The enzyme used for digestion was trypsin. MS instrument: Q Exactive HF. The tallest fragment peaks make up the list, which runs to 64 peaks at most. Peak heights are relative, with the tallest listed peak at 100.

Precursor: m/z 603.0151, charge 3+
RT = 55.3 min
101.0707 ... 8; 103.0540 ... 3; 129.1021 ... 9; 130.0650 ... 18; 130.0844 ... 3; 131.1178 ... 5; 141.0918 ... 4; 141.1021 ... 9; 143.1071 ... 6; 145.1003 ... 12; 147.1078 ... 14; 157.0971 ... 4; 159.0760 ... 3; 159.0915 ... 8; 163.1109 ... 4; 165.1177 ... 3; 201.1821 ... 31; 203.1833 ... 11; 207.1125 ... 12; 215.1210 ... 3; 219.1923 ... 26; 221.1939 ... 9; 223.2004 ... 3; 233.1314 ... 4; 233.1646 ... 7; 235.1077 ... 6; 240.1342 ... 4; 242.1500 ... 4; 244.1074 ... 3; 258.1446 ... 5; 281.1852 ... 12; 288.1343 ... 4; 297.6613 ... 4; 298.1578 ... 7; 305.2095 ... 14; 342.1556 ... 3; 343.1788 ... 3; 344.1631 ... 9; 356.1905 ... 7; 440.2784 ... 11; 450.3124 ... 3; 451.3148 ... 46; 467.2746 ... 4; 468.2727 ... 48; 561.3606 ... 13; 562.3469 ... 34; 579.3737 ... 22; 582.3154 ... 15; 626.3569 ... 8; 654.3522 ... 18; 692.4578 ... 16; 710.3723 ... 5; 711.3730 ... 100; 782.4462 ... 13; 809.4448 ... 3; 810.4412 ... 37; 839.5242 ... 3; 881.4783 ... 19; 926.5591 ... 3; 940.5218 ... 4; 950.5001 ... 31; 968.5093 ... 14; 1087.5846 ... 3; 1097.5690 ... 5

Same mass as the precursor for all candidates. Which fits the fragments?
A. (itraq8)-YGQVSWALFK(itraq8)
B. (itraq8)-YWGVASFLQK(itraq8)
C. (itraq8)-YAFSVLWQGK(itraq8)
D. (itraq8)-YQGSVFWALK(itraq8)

B fits best. A count of matched b and y ions gives 2 for A, 11 for B, 2 for C and 2 for D.

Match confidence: 0.99
Explained peaks: 451.3148 (y1), 579.3737 (y2), 692.4578 (y3), 839.5242 (y4), 926.5591 (y5), 468.2727 (b1), 654.3522 (b2), 711.3730 (b3), 810.4412 (b4), 881.4783 (b5), 968.5093 (b6), 561.3606 (y2-H2O), 562.3469 (y2-NH3), 950.5001 (b6-H2O), 1097.5690 (b7-H2O), 440.2784 (a1), 626.3569 (a2), 782.4462 (a4), 129.1021 (int(GV-CO)), 157.0971 (int(GV)), 159.0760 (int(AS)), 207.1125 (int(SF-CO)), 235.1077 (int(SF)), 240.1342 (int(VAS-H2O)), 242.1500 (int(LQ)), 244.1074 (int(WG)), 258.1446 (int(VAS)), 101.0707 (Q immonium), 159.0915 (W immonium), 305.2095 (intact tag)